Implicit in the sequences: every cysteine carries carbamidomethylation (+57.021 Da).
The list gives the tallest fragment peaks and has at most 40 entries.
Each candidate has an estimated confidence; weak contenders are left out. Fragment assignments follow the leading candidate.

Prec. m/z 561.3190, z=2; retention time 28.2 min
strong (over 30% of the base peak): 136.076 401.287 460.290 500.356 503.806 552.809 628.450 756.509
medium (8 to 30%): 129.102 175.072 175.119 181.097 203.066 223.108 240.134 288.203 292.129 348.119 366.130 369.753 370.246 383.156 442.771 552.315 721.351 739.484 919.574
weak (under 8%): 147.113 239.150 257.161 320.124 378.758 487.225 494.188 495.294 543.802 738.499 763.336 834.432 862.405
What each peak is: y1 +R at 175.119 | y2 +L at 288.203 | y3 +I at 401.287 | y4 +V at 500.356 | y5 +K at 628.450 | y6 +Q at 756.509 | y6 2+ at 378.758 | y7 +Y at 919.574 | y7 2+ at 460.290 | y8 2+ +S at 503.806 | b2 +DS at 203.066 | b3 +Y at 366.130 | b4 +Q at 494.188 | b6 +KV at 721.351 | b7 +I at 834.432 | y6-NH3 at 739.484 | y6-NH3 2+ at 370.246 | y8-NH3 2+ at 495.294 | b3-H2O at 348.119 | a2 at 175.072 | precursor-H2O 2+ at 552.315 | precursor-NH3 2+ at 552.809 | int. QK at 257.161 | int. YQ at 292.129 | imm. Y at 136.076
Top hit: DSYQKVILR
Probability: 99%
PTMs: none

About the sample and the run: The sample: run type: standard. The experiment used HCD for fragmentation. No biological sample was used; the peptides were synthesised.